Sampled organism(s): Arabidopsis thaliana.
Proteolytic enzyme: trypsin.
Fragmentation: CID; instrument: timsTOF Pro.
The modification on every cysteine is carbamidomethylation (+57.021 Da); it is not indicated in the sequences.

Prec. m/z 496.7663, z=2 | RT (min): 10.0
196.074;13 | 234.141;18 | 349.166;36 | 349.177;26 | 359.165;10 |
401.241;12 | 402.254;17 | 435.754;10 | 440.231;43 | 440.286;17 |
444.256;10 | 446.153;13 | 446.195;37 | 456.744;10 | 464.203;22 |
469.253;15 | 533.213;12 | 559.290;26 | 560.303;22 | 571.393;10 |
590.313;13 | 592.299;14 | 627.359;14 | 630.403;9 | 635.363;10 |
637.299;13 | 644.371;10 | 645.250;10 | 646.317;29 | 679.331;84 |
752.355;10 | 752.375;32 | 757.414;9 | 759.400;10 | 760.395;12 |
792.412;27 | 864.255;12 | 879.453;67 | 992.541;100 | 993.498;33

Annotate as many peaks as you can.
ion	m/z
y2 +SK	234.141
y3 +N[+0.9840]	349.177
y4 +D	464.203
y5 +K	592.299
y6 +S	679.331
y7 +I	792.412
y8 +S	879.453
y8^2	440.231
b4	401.241
b6 +KD	644.371
b7 +N[+0.9840]	759.400
y4-18	446.195

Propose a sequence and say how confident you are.
1) LSISKDN[+0.9840]SK (confidence 99%)

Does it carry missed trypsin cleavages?
Missed cleavages: 1; C-terminal to K5.

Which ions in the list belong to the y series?
y2, y3, y4, y5, y6, y7 and y8.

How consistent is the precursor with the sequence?
Theoretical m/z = 496.7666, thus error = -0.5 ppm.

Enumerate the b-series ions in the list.
b4, b6 and b7.